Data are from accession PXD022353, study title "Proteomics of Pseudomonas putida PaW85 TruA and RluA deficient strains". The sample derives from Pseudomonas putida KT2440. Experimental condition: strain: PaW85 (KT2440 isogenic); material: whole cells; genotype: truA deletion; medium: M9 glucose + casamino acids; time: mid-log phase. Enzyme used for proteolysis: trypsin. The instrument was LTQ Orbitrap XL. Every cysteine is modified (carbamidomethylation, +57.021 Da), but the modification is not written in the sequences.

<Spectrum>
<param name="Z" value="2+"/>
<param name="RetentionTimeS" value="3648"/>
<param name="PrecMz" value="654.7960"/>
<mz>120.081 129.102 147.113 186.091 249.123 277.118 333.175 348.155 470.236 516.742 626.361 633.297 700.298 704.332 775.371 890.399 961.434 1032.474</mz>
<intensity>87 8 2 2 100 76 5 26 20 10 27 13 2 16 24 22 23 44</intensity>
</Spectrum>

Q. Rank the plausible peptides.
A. FEAADAAYHADK
Confidence: confident

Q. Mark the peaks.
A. 249.12 a2, 120.08 imm(F), 277.12 b2, 1032.47 y10, 348.16 b3, 775.37 y7, 961.43 y9, 890.40 y8, 470.24 y4, 704.33 y6, 633.30 y5, 516.74 y10²⁺, 129.10 y1-H2O, 333.18 y3, 147.11 y1

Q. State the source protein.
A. Sodium/proline symporter (putP, Q88D81), residues 531 to 542.

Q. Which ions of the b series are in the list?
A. b2 and b3.